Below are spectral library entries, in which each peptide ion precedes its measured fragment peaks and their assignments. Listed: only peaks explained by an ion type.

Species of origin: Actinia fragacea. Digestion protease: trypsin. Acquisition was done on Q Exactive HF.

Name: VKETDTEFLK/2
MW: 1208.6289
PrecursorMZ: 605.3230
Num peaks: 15
102.055 55 imm(E)
120.081 50 imm(F)
129.102 999 y1-18
130.086 77 y1-17
147.112 191 y1
228.170 90 b2
260.196 58 y2
357.211 61 b3
407.264 72 y3
547.272 49 y9-17^2
555.786 182 y9^2
637.353 79 y5
853.427 145 y7
964.456 82 y8-18
982.469 381 y8
Confidence: 0.99

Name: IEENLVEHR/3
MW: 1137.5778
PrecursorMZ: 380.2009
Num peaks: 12
102.055 458 imm(E)
110.071 157 imm(H)
175.119 974 y1
215.139 357 a2
243.134 203 b2
312.177 722 y2
355.124 457 int. EEN-18
373.135 160 int. EEN
441.220 999 y3
540.288 803 y4
653.376 242 y5
767.413 245 y6
Confidence: 0.99

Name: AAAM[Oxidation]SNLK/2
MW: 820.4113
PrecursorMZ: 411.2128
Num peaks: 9
115.087 999 a2
129.102 974 y1-18
130.086 437 y1-17
143.081 983 b2
147.113 351 y1
461.269 335 y4
608.305 522 y5
615.344 699 y6-64
679.343 610 y6
Confidence: 0.99

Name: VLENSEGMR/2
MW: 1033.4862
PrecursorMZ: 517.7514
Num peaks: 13
104.053 480 imm(M)
175.118 282 y1
185.164 820 a2
213.159 311 b2
215.139 106 int. LE-28
243.133 90 int. LE
363.180 157 y3
579.253 168 y5
693.296 439 y6
804.328 152 y7-18
805.310 97 y7-17
822.338 999 y7
935.422 288 y8
Confidence: 0.99